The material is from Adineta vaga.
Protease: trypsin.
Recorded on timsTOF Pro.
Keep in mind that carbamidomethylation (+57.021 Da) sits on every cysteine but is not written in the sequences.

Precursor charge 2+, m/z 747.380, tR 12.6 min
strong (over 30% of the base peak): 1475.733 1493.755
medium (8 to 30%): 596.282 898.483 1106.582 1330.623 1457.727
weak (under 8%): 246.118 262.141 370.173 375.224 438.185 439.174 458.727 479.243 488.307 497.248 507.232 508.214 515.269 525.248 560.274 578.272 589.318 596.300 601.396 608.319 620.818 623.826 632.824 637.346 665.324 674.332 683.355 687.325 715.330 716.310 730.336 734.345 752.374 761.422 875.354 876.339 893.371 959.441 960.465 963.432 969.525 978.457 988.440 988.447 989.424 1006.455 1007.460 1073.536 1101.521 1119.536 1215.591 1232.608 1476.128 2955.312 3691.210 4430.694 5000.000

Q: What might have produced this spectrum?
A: QTSAHAHCILLDK
Estimated probability: 99%

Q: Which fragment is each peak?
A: 262.141: y(2) | 370.173: b(4)-H2O | 375.224: y(3) | 438.185: b(8)-H2O++ | 488.307: y(4) | 497.248: a(5) | 507.232: b(5)-H2O | 508.214: b(5)-NH3 | 525.248: b(5) | 560.274: b(10)++ | 578.272: b(6)-H2O | 589.318: y(10)++ | 596.282: b(6) | 601.396: y(5) | 623.826: y(11)-H2O++ | 632.824: y(11)++ | 665.324: b(12)-H2O++ | 674.332: b(12)++ | 683.355: y(12)++ | 715.330: b(7)-H2O | 716.310: b(7)-NH3 | 761.422: y(6) | 875.354: b(8)-H2O | 876.339: b(8)-NH3 | 893.371: b(8) | 898.483: y(7) | 969.525: y(8) | 978.457: a(9) | 988.440: b(9)-H2O | 989.424: b(9)-NH3 | 1006.455: b(9) | 1007.460: b(9) M+1 | 1101.521: b(10)-H2O | 1106.582: y(9) | 1119.536: b(10) | 1215.591: b(11)-NH3 | 1232.608: b(11) | 1330.623: b(12)-NH3 | 1493.755: precursor

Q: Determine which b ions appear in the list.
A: b5, b6, b8, b9, b10, b11 and b12.

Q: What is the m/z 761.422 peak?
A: m/z 761.422 represents y(6), namely the last 6 residues (CILLDK), charge 1+.

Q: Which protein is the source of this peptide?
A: RING-type domain-containing protein (XAT740_LOCUS41950, A0A815VMP8, Adineta ricciae), residues 340 to 352; number of other genes with the same peptide: 8.